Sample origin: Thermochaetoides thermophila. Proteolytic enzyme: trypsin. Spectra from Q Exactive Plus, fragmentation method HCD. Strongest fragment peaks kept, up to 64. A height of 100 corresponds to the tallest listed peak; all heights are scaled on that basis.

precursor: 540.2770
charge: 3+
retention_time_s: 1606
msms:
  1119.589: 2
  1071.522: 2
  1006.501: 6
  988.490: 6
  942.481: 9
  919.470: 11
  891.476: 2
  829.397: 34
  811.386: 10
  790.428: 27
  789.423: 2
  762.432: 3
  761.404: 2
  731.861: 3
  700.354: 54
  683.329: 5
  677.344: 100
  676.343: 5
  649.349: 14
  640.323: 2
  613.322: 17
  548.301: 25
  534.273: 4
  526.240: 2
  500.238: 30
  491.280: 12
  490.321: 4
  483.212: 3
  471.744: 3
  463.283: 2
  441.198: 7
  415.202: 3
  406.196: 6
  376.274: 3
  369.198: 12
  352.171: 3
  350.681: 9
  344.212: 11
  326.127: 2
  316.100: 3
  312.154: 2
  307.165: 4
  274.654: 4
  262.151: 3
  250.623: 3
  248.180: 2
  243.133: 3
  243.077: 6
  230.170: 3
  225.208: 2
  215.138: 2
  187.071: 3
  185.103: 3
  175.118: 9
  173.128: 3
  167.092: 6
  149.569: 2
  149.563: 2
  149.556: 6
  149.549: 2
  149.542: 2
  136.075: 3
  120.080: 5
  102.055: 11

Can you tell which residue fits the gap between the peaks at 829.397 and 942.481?
Delta = 113.084; match: leucine or isoleucine (L/I) (residue mass 113.084).

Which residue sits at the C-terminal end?
It is arginine (R).

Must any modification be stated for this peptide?
Yes. Mods: a TMT 6/10/11-plex tag on the N-terminus and carbamidomethylation on H10.

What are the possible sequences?
(+229.16)-NFGELESLMH(+57.02)R
Confidence: strong

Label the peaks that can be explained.
imm E (102.06), imm F (120.08), y1 (175.12), y2++ (185.10), GE internal (187.07), EL-CO internal (215.14), intact tag (230.17), EL internal (243.13), y3++ (250.62), y4++ (307.17), MH(+57.02) internal (326.13), b1 (344.21), y5++ (350.68), y2-NH3 (352.17), y2 (369.20), y6-H2O++ (406.20), y6++ (415.20), a2 (463.28), y7++ (471.74), y3-NH3 (483.21), b2 (491.28), y3 (500.24), SLMH(+57.02) internal (526.24), prec-H2O+++ (534.27), b3 (548.30), y4 (613.32), a4 (649.35), b4 (677.34), y5-NH3 (683.33), y5 (700.35), a5 (762.43), b5 (790.43), y6-H2O (811.39), y6 (829.40), a6 (891.48), b6 (919.47), y7 (942.48), b7-H2O (988.49), b7 (1006.50), y8 (1071.52), b8 (1119.59)

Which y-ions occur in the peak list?
y1, y2, y3, y4, y5, y6, y7 and y8.

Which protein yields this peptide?
1,3-beta-glucanosyltransferase (CTHT_0035460, G0S6S8, Chaetomium thermophilum), residues 273 to 283.